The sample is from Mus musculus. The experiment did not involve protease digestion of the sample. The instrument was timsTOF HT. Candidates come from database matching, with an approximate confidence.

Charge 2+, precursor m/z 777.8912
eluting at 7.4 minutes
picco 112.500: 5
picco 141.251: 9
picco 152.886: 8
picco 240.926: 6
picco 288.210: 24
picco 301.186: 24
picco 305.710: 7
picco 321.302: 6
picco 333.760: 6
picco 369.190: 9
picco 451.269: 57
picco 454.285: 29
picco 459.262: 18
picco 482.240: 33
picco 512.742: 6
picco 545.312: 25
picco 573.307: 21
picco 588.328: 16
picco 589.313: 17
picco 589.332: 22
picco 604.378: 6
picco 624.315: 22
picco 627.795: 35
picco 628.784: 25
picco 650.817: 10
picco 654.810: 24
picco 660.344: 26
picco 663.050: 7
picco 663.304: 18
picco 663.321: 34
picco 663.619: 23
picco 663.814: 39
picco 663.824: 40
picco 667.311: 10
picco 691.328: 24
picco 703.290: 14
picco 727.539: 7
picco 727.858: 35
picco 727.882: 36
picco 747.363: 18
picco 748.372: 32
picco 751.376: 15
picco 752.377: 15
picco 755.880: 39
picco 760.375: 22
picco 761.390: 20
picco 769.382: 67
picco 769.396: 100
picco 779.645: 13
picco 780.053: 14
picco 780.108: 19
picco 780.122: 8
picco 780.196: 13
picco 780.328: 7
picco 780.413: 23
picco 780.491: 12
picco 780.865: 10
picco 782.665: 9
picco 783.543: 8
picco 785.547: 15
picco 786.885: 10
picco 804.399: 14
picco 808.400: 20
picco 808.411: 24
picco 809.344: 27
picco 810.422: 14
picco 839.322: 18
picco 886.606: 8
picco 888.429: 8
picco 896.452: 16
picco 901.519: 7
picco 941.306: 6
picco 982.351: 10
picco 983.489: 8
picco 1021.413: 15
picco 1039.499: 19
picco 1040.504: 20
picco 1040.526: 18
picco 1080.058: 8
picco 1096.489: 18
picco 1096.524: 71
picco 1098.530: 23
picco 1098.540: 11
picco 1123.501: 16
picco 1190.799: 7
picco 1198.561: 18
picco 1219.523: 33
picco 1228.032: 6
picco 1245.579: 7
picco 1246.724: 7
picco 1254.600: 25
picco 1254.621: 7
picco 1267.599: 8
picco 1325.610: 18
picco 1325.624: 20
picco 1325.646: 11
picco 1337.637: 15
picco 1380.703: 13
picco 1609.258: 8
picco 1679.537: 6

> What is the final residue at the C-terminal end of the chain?
Arginine, i.e. R.

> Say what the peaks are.
1096.524: y10, 769.382: p-17^2+, 451.269: y3, 663.824: y13^2+ 13C, 627.795: y12^2+, 663.321: y13^2+, 660.344: b8, 1254.600: y12, 301.186: b3, 808.411: y6, 654.810: y13-17^2+, 573.307: b7, 1040.504: y9 13C, 1325.624: y13, 1039.499: y9, 459.262: b5, 747.363: b9, 588.328: y4, 751.376: y5, 804.399: b10

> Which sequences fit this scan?
TKAGTGGSSGYHYLR
Certainty: almost certain, 99%

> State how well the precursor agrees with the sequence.
theoretical_mz=777.8866; error=+5.9 ppm.